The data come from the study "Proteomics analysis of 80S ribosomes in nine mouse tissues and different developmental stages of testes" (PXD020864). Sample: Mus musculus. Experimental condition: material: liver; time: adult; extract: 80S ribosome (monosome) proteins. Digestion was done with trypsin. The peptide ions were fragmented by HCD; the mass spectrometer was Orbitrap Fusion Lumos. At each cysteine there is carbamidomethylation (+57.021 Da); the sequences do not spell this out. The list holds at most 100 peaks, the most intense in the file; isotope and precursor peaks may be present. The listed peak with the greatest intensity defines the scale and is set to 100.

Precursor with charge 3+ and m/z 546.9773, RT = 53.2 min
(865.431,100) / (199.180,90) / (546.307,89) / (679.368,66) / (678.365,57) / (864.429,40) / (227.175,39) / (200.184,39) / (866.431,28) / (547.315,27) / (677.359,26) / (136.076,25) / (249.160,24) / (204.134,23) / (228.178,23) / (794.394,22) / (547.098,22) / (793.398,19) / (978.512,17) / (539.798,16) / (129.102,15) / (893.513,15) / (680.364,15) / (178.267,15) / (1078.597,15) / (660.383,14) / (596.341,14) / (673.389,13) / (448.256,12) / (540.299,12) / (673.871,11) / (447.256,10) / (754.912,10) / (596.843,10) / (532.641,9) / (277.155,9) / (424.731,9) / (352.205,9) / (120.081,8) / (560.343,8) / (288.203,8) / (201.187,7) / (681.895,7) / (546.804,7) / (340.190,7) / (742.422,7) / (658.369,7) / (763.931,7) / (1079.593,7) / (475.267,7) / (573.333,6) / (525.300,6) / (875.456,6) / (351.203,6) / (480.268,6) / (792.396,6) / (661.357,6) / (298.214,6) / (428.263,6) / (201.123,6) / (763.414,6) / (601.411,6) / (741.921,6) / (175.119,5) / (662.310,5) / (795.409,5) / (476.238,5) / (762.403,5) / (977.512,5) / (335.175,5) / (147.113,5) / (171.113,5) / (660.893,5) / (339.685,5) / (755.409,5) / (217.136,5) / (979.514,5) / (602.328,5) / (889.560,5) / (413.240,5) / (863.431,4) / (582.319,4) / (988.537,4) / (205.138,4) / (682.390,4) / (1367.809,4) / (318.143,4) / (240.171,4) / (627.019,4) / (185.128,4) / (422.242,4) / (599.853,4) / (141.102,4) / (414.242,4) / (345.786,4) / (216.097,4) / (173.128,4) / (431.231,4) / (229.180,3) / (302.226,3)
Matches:
1) IYK[Carbamyl]IGQGYLIKDGK (confidence 85%)
Modified residues: carbamylation on K3 | Elemental formula: C76H123N19O21 | Monoisotopic mass: 1637.9141 Da | Precursor mass error: -2.5 ppm | Share of listed intensity explained: 20% | Bond coverage: 10 of 13 | Protein match: Large ribosomal subunit protein uL3 (Rpl3, P27659) | Position in protein: 284-297 | Species: Mus musculus | Order not fixed by the main ion series: G5-Q6, G7-L9
Annotated peaks: 129.10 y1-H2O, 136.08 immonium Y, 147.11 y1, 204.13 y2, 205.14 y2 13C, 249.16 a2, 277.16 b2, 431.23 b3-NH3, 447.26 y4, 448.26 b3, 539.80 y10^2, 540.30 y10^2 13C, 560.34 y5, 596.34 y11^2, 596.84 y11^2 13C, 660.89 b11^2, 673.39 y12-NH3^2, 681.90 y12^2, 754.91 y13-NH3^2, 755.41 y13-NH3^2 13C, 763.41 y13^2, 893.51 y8, 1078.60 y10, 1079.59 y10 13C